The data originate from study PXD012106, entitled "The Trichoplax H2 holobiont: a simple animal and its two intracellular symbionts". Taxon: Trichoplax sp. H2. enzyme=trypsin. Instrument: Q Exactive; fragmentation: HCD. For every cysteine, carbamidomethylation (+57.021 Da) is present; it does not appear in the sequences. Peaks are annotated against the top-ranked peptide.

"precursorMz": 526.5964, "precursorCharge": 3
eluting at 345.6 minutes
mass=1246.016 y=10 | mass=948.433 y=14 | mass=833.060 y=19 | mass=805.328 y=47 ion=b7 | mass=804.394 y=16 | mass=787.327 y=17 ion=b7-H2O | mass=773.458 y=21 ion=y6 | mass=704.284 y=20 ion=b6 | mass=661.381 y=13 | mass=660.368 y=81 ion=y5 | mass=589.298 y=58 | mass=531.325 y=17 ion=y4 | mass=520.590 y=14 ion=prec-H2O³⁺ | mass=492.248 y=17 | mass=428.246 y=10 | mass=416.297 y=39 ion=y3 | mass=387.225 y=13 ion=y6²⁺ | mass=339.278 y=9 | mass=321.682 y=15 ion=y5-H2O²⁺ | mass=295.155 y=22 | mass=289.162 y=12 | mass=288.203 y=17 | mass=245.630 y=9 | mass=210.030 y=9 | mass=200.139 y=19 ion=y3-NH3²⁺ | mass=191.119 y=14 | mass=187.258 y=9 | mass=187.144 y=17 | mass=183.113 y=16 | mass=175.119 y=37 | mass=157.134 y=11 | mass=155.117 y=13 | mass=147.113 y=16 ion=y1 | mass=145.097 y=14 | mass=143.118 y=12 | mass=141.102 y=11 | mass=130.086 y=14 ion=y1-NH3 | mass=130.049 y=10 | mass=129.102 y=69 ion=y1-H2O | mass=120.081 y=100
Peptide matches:
#1 DRSESETLEDLRK [near certain]
Modified residues: none
Chemical formula: C63H108N20O27
Theoretical neutral mass: 1576.7693 Da
Explained intensity: 45%
Backbone bonds with an ion: 6 of 12
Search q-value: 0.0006
Protein: Glycolipid transfer protein domain-containing protein (TRIADDRAFT_59251, B3S5A1)
Position in protein: 115-127